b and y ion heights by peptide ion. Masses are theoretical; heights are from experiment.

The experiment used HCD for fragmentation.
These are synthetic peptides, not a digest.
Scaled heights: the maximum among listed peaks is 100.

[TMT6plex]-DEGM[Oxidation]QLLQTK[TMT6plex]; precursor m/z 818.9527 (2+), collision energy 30
m/z = 345.197 | height = 89 | assignment = b1
m/z = 376.276 | height = 100 | assignment = y1
m/z = 474.240 | height = 71 | assignment = b2
m/z = 477.323 | height = 99 | assignment = y2
m/z = 531.261 | height = 22 | assignment = b3
m/z = 605.382 | height = 84 | assignment = y3
m/z = 678.297 | height = 14 | assignment = b4
m/z = 718.466 | height = 66 | assignment = y4
m/z = 806.355 | height = 24 | assignment = b5
m/z = 831.550 | height = 32 | assignment = y5
m/z = 919.439 | height = 25 | assignment = b6
m/z = 959.609 | height = 17 | assignment = y6
m/z = 1032.523 | height = 20 | assignment = b7
m/z = 1106.644 | height = 3 | assignment = y7
m/z = 1160.582 | height = 13 | assignment = b8
m/z = 1163.666 | height = 12 | assignment = y8
m/z = 1261.630 | height = 8 | assignment = b9
m/z = 1292.708 | height = 8 | assignment = y9

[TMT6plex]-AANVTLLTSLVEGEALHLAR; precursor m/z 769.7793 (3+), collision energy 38
m/z = 175.119 | height = 20 | assignment = y1
m/z = 246.156 | height = 8 | assignment = y2
m/z = 248.653 | height = 5 | assignment = y4++
m/z = 359.240 | height = 12 | assignment = y3
m/z = 372.244 | height = 7 | assignment = b2
m/z = 486.287 | height = 28 | assignment = b3
m/z = 496.299 | height = 27 | assignment = y4
m/z = 585.356 | height = 35 | assignment = b4
m/z = 609.383 | height = 11 | assignment = y5
m/z = 680.420 | height = 26 | assignment = y6
m/z = 686.403 | height = 84 | assignment = b5
m/z = 799.488 | height = 100 | assignment = b6
m/z = 809.463 | height = 9 | assignment = y7
m/z = 866.484 | height = 63 | assignment = y8
m/z = 912.572 | height = 22 | assignment = b7
m/z = 995.527 | height = 80 | assignment = y9
m/z = 1013.619 | height = 9 | assignment = b8
m/z = 1094.595 | height = 62 | assignment = y10
m/z = 1207.679 | height = 17 | assignment = y11
m/z = 1294.711 | height = 19 | assignment = y12
m/z = 1395.759 | height = 18 | assignment = y13
m/z = 1508.843 | height = 6 | assignment = y14

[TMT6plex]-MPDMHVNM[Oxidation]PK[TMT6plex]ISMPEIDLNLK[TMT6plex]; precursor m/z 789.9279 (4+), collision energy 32
m/z = 361.211 | height = 21 | assignment = b1
m/z = 376.276 | height = 100 | assignment = y1
m/z = 421.199 | height = 69 | assignment = b5++
m/z = 470.733 | height = 21 | assignment = b6++
m/z = 489.360 | height = 55 | assignment = y2
m/z = 527.754 | height = 37 | assignment = b7++
m/z = 552.621 | height = 5 | assignment = b10+++
m/z = 573.290 | height = 80 | assignment = b3
m/z = 585.850 | height = 5 | assignment = y8++
m/z = 590.315 | height = 12 | assignment = b11+++
m/z = 601.272 | height = 14 | assignment = b8++
m/z = 603.403 | height = 76 | assignment = y3
m/z = 619.326 | height = 13 | assignment = b12+++
m/z = 663.006 | height = 8 | assignment = b13+++
m/z = 704.331 | height = 76 | assignment = b4
m/z = 716.487 | height = 34 | assignment = y4
m/z = 738.371 | height = 13 | assignment = b15+++
m/z = 814.408 | height = 19 | assignment = b17+++
m/z = 828.427 | height = 5 | assignment = b10++
m/z = 831.514 | height = 44 | assignment = y5
m/z = 884.969 | height = 4 | assignment = b11++
m/z = 928.485 | height = 8 | assignment = b12++
m/z = 944.598 | height = 15 | assignment = y6
m/z = 978.584 | height = 22 | assignment = y13++
m/z = 994.006 | height = 8 | assignment = b13++
m/z = 1073.640 | height = 9 | assignment = y7
m/z = 1170.693 | height = 26 | assignment = y8
m/z = 1221.109 | height = 6 | assignment = b17++
m/z = 1388.766 | height = 7 | assignment = y10

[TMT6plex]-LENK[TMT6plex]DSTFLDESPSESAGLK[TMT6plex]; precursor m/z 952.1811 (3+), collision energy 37
m/z = 343.254 | height = 16 | assignment = b1
m/z = 376.276 | height = 67 | assignment = y1
m/z = 472.297 | height = 19 | assignment = b2
m/z = 489.360 | height = 16 | assignment = y2
m/z = 509.293 | height = 8 | assignment = y8++
m/z = 529.816 | height = 80 | assignment = b5++
m/z = 546.381 | height = 60 | assignment = y3
m/z = 552.809 | height = 2 | assignment = y9++
m/z = 573.332 | height = 12 | assignment = b6++
m/z = 586.340 | height = 5 | assignment = b3
m/z = 617.418 | height = 32 | assignment = y4
m/z = 623.856 | height = 28 | assignment = b7++
m/z = 697.390 | height = 41 | assignment = b8++
m/z = 704.450 | height = 45 | assignment = y5
m/z = 753.932 | height = 21 | assignment = b9++
m/z = 811.445 | height = 100 | assignment = b10++
m/z = 833.493 | height = 13 | assignment = y6
m/z = 875.967 | height = 33 | assignment = b11++
m/z = 919.483 | height = 22 | assignment = b12++
m/z = 920.525 | height = 24 | assignment = y7
m/z = 943.598 | height = 1 | assignment = b4
m/z = 1011.525 | height = 2 | assignment = b14++
m/z = 1017.578 | height = 45 | assignment = y8
m/z = 1058.625 | height = 8 | assignment = b5
m/z = 1076.047 | height = 2 | assignment = b15++
m/z = 1104.610 | height = 14 | assignment = y9
m/z = 1119.562 | height = 2 | assignment = b16++
m/z = 1145.657 | height = 2 | assignment = b6
m/z = 1155.081 | height = 2 | assignment = b17++
m/z = 1233.652 | height = 10 | assignment = y10
m/z = 1246.704 | height = 2 | assignment = b7
m/z = 1348.679 | height = 7 | assignment = y11
m/z = 1393.773 | height = 3 | assignment = b8
m/z = 1461.763 | height = 2 | assignment = y12
m/z = 1506.857 | height = 2 | assignment = b9
m/z = 1621.884 | height = 2 | assignment = b10

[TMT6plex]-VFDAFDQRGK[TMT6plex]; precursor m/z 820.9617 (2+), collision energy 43
m/z = 329.239 | height = 63 | assignment = b1
m/z = 376.276 | height = 38 | assignment = y1
m/z = 433.297 | height = 55 | assignment = y2
m/z = 476.307 | height = 19 | assignment = b2
m/z = 525.798 | height = 13 | assignment = y7++
m/z = 589.398 | height = 7 | assignment = y3
m/z = 591.334 | height = 90 | assignment = b3
m/z = 662.371 | height = 24 | assignment = b4
m/z = 717.457 | height = 100 | assignment = y4
m/z = 809.440 | height = 9 | assignment = b5
m/z = 924.466 | height = 31 | assignment = b6
m/z = 1050.589 | height = 33 | assignment = y7
m/z = 1312.685 | height = 6 | assignment = y9

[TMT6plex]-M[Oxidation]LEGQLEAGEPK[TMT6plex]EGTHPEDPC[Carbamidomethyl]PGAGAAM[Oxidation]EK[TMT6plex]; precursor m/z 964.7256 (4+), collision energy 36
m/z = 326.681 | height = 5 | assignment = y3++
m/z = 362.199 | height = 5 | assignment = y4++
m/z = 376.276 | height = 48 | assignment = y1
m/z = 377.206 | height = 15 | assignment = b1
m/z = 490.290 | height = 9 | assignment = b2
m/z = 505.318 | height = 37 | assignment = y2
m/z = 538.784 | height = 88 | assignment = y9++
m/z = 618.799 | height = 4 | assignment = y10++
m/z = 619.332 | height = 27 | assignment = b3
m/z = 652.354 | height = 28 | assignment = y3
m/z = 667.326 | height = 21 | assignment = y11++
m/z = 676.354 | height = 8 | assignment = b4
m/z = 723.391 | height = 39 | assignment = y4
m/z = 724.839 | height = 3 | assignment = y12++
m/z = 728.045 | height = 11 | assignment = b16+++
m/z = 760.396 | height = 4 | assignment = b17+++
m/z = 794.428 | height = 23 | assignment = y5
m/z = 803.410 | height = 11 | assignment = b18+++
m/z = 804.412 | height = 45 | assignment = b5
m/z = 837.887 | height = 11 | assignment = y14++
m/z = 841.753 | height = 35 | assignment = b19+++
m/z = 851.449 | height = 57 | assignment = y6
m/z = 874.104 | height = 5 | assignment = b20+++
m/z = 879.479 | height = 28 | assignment = b12++
m/z = 917.496 | height = 20 | assignment = b6
m/z = 922.487 | height = 25 | assignment = y7
m/z = 927.447 | height = 11 | assignment = b21+++
m/z = 937.455 | height = 4 | assignment = y23+++
m/z = 944.000 | height = 8 | assignment = b13++
m/z = 959.798 | height = 3 | assignment = b22+++
m/z = 972.511 | height = 9 | assignment = b14++
m/z = 979.508 | height = 32 | assignment = y8
m/z = 1002.484 | height = 5 | assignment = b24+++
m/z = 1046.539 | height = 48 | assignment = b7
m/z = 1076.561 | height = 100 | assignment = y9
m/z = 1091.564 | height = 35 | assignment = b16++
m/z = 1117.576 | height = 8 | assignment = b8
m/z = 1174.598 | height = 11 | assignment = b9
m/z = 1236.591 | height = 9 | assignment = y10
m/z = 1262.125 | height = 17 | assignment = b19++
m/z = 1303.640 | height = 17 | assignment = b10
m/z = 1333.644 | height = 36 | assignment = y11
m/z = 1448.671 | height = 7 | assignment = y12
m/z = 1674.766 | height = 3 | assignment = y14

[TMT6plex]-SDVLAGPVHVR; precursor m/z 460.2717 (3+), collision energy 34
m/z = 175.119 | height = 10 | assignment = y1
m/z = 206.127 | height = 5 | assignment = y3++
m/z = 255.661 | height = 1 | assignment = y4++
m/z = 274.187 | height = 7 | assignment = y2
m/z = 304.187 | height = 32 | assignment = y5++
m/z = 332.698 | height = 38 | assignment = y6++
m/z = 368.217 | height = 13 | assignment = y7++
m/z = 411.246 | height = 28 | assignment = y3
m/z = 424.759 | height = 2 | assignment = y8++
m/z = 432.229 | height = 41 | assignment = b2
m/z = 510.315 | height = 14 | assignment = y4
m/z = 531.298 | height = 100 | assignment = b3
m/z = 553.314 | height = 1 | assignment = b9++
m/z = 607.367 | height = 30 | assignment = y5
m/z = 644.382 | height = 48 | assignment = b4
m/z = 664.389 | height = 43 | assignment = y6
m/z = 715.419 | height = 13 | assignment = b5
m/z = 735.426 | height = 35 | assignment = y7
m/z = 772.440 | height = 13 | assignment = b6
m/z = 848.510 | height = 2 | assignment = y8
m/z = 968.561 | height = 1 | assignment = b8

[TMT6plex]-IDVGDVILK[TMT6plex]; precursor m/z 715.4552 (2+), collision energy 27
m/z = 343.254 | height = 54 | assignment = b1
m/z = 376.276 | height = 49 | assignment = y1
m/z = 458.281 | height = 93 | assignment = b2
m/z = 489.360 | height = 42 | assignment = y2
m/z = 557.350 | height = 31 | assignment = b3
m/z = 602.444 | height = 22 | assignment = y3
m/z = 614.371 | height = 10 | assignment = b4
m/z = 701.512 | height = 81 | assignment = y4
m/z = 729.398 | height = 100 | assignment = b5
m/z = 816.539 | height = 12 | assignment = y5
m/z = 828.466 | height = 20 | assignment = b6
m/z = 873.561 | height = 32 | assignment = y6
m/z = 941.551 | height = 41 | assignment = b7
m/z = 972.629 | height = 61 | assignment = y7
m/z = 1054.635 | height = 30 | assignment = b8
m/z = 1087.656 | height = 63 | assignment = y8